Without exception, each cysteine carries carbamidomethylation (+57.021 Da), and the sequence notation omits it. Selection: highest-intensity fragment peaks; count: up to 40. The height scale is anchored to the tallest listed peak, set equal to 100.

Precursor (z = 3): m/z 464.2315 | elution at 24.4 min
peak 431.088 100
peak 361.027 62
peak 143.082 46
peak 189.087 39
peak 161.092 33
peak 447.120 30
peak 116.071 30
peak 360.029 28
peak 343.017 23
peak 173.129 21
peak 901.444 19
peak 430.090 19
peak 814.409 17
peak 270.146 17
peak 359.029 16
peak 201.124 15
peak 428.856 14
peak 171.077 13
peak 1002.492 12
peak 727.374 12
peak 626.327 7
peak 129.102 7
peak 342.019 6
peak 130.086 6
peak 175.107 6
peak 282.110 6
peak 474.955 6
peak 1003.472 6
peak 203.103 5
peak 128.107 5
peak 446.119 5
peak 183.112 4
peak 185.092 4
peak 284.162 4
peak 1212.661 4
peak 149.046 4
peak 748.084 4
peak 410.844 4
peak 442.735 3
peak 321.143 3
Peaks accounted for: 626.327 -> y5; 727.374 -> y6 +T; 814.409 -> y7 +S; 901.444 -> y8 +S; 1002.492 -> y9 +T; 189.087 -> b2 +ST; 129.102 -> y1-18; 130.086 -> y1-17; 171.077 -> b2-18; 270.146 -> b3-18; 161.092 -> a2
Candidate peptides:
- STVTTSSTDLNHK (confident, 99%)
Elemental formula: C56H95N17O24
Theoretical neutral mass: 1389.6736 Da
Precursor mass error: -0.7 ppm
Matched intensity: 27%
Backbone bonds with an ion: 6 of 12
Protein match: Transcription factor 12 (TCF12, Q99081)
Protein positions: 485-497
Organism: Homo sapiens
Precursor neutral mass: 1389.673 Da
Residues the ladder does not order: S1-T2, V3-T4, D9-K13

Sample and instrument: The material is from Homo sapiens. Fragmentation: HCD.